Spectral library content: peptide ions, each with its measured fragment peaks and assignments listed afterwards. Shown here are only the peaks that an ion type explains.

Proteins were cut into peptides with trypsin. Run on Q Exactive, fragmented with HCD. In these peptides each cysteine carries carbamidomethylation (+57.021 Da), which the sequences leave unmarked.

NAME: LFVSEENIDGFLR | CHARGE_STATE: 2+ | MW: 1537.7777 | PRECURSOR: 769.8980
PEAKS
102.056 Th / 65 = imm(E)
120.081 Th / 625 = imm(F)
175.120 Th / 203 = y(1)
187.108 Th / 96 = int(VS)
217.082 Th / 60 = int(SE)
233.165 Th / 901 = a(2)
261.160 Th / 999 = b(2)
288.203 Th / 69 = y(2)
360.233 Th / 61 = b(3)
492.294 Th / 435 = y(4)
607.323 Th / 261 = y(5)
720.408 Th / 98 = y(6)
834.452 Th / 251 = y(7)
963.492 Th / 319 = y(8)
1092.537 Th / 232 = y(9)
1179.568 Th / 882 = y(10)
1278.635 Th / 447 = y(11)
Reliability: 0.99

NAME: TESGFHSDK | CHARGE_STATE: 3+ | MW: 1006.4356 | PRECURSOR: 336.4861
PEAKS
102.056 Th / 243 = imm(E)
110.072 Th / 999 = imm(H)
120.081 Th / 652 = imm(F)
129.103 Th / 625 = y(1)-H2O
130.087 Th / 521 = y(1)-NH3
147.113 Th / 702 = y(1)
203.103 Th / 450 = a(2)
243.620 Th / 94 = y(4)^2
340.126 Th / 106 = int(HSD)
345.665 Th / 164 = y(6)^2
349.172 Th / 280 = y(3)
389.180 Th / 220 = y(7)^2
444.699 Th / 146 = y(8)-H2O^2
486.234 Th / 314 = y(4)
690.323 Th / 106 = y(6)
Reliability: 0.99